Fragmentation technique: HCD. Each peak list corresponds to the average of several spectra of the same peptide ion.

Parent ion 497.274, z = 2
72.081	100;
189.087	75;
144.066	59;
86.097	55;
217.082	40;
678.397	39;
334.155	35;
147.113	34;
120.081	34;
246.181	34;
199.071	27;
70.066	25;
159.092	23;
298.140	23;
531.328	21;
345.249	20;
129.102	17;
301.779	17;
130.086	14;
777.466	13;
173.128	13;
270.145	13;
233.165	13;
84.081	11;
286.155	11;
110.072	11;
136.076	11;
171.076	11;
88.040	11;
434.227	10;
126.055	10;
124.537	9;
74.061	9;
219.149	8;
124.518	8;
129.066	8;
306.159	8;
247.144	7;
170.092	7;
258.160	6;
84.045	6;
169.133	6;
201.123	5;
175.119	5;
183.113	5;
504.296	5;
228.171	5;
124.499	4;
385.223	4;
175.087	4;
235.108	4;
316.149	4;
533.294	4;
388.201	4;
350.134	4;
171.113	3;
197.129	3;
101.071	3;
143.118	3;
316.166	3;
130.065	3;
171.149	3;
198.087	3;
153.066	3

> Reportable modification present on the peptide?
No, nothing to report.

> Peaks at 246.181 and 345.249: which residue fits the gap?
Gap: 99.068 | Match: valine (V) | Residue mass: 99.068

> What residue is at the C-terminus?
That is lysine (K).

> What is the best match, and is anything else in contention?
DTVFWVVK
Certainty: 99%

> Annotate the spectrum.
| m/z | ion |
|---|---|
| 72.08 | imm. V |
| 74.06 | imm. T |
| 84.08 | imm. K-NH3 |
| 88.04 | a1 |
| 120.08 | imm. F |
| 129.10 | y1-H2O |
| 130.09 | y1-NH3 |
| 147.11 | y1 |
| 159.09 | imm. W |
| 173.13 | int. TV-CO |
| 183.11 | int. TV-H2O |
| 189.09 | a2 |
| 199.07 | b2-H2O |
| 201.12 | int. TV |
| 217.08 | b2 |
| 219.15 | int. VF-CO |
| 228.17 | y2-H2O |
| 246.18 | y2 |
| 247.14 | int. VF |
| 258.16 | int. WV-CO |
| 286.16 | int. WV |
| 298.14 | b3-H2O |
| 306.16 | int. FW-CO |
| 316.15 | b3 |
| 334.16 | int. FW |
| 345.25 | y3 |
| 385.22 | int. WVV |
| 531.33 | y4 |
| 678.40 | y5 |
| 777.47 | y6 |

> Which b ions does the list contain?
b2 and b3.

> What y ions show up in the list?
y1, y2, y3, y4, y5 and y6.